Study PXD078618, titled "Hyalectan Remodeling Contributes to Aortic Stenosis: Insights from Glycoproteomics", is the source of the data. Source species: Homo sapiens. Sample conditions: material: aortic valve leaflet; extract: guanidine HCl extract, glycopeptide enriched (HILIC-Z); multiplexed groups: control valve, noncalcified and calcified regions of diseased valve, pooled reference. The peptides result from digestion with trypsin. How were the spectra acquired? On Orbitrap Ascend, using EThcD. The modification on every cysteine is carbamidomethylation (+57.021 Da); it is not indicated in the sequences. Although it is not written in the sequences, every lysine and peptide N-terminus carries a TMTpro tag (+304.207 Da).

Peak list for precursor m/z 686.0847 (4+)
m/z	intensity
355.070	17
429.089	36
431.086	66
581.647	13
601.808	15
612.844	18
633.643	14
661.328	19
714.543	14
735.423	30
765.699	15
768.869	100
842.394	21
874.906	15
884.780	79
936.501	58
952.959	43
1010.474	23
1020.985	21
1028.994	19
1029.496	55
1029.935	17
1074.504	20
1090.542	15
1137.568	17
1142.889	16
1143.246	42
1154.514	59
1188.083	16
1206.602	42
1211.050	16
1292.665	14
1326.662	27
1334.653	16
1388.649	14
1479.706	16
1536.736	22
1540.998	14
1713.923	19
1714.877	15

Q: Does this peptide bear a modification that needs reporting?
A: No reportable modification.

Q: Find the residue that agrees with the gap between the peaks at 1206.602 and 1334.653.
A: Here the gap is 128.051, a match for glutamine (Q) with its residue mass of 128.059.

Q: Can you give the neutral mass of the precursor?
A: Neutral mass = 4 × (m/z − 1.00728) = 2740.310 Da.

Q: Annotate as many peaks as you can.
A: z7 1206.60; z8 1334.65; c3 735.42; c5 936.50; c8²⁺ 661.33; c10 1536.74; c10²⁺ 768.87; c13²⁺ 952.96; c14²⁺ 1010.47; c15²⁺ 1074.50; c16²⁺ 1154.51

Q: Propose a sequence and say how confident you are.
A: RPCNSQPCSQRPDDQCK - 0.99

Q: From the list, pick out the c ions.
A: c3, c5, c8, c10, c13, c14, c15 and c16.